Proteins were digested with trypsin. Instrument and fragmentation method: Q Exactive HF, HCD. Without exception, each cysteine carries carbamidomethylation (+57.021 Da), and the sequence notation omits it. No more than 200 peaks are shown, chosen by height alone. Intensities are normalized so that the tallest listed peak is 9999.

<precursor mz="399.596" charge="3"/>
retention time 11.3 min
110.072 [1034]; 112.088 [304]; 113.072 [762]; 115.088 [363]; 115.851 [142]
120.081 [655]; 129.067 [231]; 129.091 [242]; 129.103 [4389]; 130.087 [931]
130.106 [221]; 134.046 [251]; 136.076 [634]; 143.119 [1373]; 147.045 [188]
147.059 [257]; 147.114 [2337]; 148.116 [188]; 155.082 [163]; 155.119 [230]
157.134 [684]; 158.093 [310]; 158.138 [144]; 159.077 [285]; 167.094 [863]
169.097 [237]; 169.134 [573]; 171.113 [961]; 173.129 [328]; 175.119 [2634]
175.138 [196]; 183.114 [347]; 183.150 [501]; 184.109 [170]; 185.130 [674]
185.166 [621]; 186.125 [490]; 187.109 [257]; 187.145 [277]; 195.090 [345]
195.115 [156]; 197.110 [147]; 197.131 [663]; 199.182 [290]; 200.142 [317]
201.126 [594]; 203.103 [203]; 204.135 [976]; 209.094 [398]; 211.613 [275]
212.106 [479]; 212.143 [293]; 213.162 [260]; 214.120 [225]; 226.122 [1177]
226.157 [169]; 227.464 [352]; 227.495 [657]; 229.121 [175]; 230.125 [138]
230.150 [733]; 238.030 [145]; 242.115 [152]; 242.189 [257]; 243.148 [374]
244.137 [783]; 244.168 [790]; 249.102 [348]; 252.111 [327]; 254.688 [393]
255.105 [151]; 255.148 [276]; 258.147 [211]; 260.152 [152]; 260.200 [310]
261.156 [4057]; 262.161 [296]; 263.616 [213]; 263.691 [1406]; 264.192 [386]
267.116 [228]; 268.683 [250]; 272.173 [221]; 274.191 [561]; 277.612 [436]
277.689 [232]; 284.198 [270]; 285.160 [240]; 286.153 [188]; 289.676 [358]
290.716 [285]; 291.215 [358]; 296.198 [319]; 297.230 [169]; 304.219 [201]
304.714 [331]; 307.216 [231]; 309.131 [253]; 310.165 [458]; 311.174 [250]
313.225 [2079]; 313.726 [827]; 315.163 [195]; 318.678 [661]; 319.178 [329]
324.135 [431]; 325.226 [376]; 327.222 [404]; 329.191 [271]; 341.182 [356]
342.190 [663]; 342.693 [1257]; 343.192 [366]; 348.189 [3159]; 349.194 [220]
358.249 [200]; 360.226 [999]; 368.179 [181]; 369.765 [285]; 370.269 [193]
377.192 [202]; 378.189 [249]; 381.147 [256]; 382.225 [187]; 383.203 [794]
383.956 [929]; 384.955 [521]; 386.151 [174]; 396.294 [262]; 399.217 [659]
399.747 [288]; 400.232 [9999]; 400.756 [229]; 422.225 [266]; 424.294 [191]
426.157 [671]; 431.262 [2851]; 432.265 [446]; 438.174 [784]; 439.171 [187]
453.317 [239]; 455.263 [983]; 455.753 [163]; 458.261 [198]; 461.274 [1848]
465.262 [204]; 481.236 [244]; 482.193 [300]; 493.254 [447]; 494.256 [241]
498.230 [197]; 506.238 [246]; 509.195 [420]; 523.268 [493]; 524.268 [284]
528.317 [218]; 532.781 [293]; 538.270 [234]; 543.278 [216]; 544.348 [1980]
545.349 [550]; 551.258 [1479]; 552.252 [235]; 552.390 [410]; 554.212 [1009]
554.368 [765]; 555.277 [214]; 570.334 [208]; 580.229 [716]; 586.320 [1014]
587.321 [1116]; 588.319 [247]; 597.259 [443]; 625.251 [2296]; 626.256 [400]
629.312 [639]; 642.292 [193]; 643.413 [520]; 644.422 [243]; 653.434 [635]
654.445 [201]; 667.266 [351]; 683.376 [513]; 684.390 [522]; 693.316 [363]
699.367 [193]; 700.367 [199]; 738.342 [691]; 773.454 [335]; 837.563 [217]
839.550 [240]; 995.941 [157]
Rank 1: TKKPVVLAVNK (0.99)
PTMs: none
Chemical formula: C55H101N15O14
Monoisotopic mass: 1195.7652 Da
Fragment matches: y1 147.114, y2 261.156, y3 360.226, y4 431.262, y5 544.348, y6 643.413, b2 230.150, b3 358.249, b5 554.368, b5(2+) 277.689, b6 653.434, b6(2+) 327.222, b8 837.563, y1-H2O 129.103, y1-NH3 130.087, y2-H2O 243.148, b2-H2O 212.143, b3-NH3(2+) 171.113, b5-H2O(2+) 268.683, internal VLA 284.198, internal PVV 296.198, internal KPV 325.226, internal KPVV 424.294, internal KKPV 453.317, y1-H2O M+1 130.106, y1 M+1 148.116, y2 M+1 262.161, y4 M+1 432.265, y5 M+1 545.349, y6 M+1 644.422